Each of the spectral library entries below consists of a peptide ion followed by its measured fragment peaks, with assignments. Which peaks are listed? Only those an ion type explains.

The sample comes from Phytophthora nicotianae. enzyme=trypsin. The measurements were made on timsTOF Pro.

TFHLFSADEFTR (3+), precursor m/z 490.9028
386.185 17.7 (b3+)
423.237 33.9 (y3+)
471.273 5.4 (a4+)
499.265 27.7 (b4+)
534.271 5.8 (y4-H2O+)
552.280 67.9 (y4+)
667.309 100.0 (y5+)
715.362 27.8 (b6-H2O+)
733.369 41.6 (b6+)
738.342 14.9 (y6+)
786.386 15.8 (b7-H2O+)
804.409 10.4 (b7+)
825.382 17.6 (y7+)
919.437 41.3 (b8+)
1048.474 10.7 (b9+)
1085.531 7.1 (y9+)
1195.538 5.3 (b10+)
Conf.: near certain, 99%

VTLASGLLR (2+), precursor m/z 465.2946
401.287 1.0 (y3+)
458.311 12.3 (y4+)
545.343 46.5 (y5+)
598.372 3.8 (y6-H2O+)
616.381 86.5 (y6+)
711.449 4.0 (y7-H2O+)
729.466 100.0 (y7+)
812.503 3.9 (y8-H2O+)
830.513 51.4 (y8+)
Conf.: near certain, 99%

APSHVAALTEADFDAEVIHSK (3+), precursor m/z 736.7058
480.251 14.0 (b10-H2O++)
484.293 12.9 (y4+)
563.294 20.2 (b6+)
583.358 26.3 (y5+)
634.334 28.3 (b7+)
712.402 44.1 (y6+)
747.418 60.4 (b8+)
783.439 60.2 (y7+)
830.456 14.2 (b9-H2O+)
848.470 29.8 (b9+)
898.467 98.3 (y8+)
977.509 51.0 (b10+)
1045.543 73.8 (y9+)
1048.546 9.3 (b11+)
1160.565 54.8 (y10+)
1163.580 100.0 (b12+)
1231.604 51.7 (y11+)
1310.639 14.3 (b13+)
1342.638 11.2 (y12-H2O+)
1360.643 9.2 (y12+)
1407.657 11.6 (b14-H2O+)
1625.739 14.4 (b16+)
1716.848 26.4 (y16+)
1724.838 14.0 (b17+)
1974.959 13.6 (b19+)
Conf.: near certain, 99%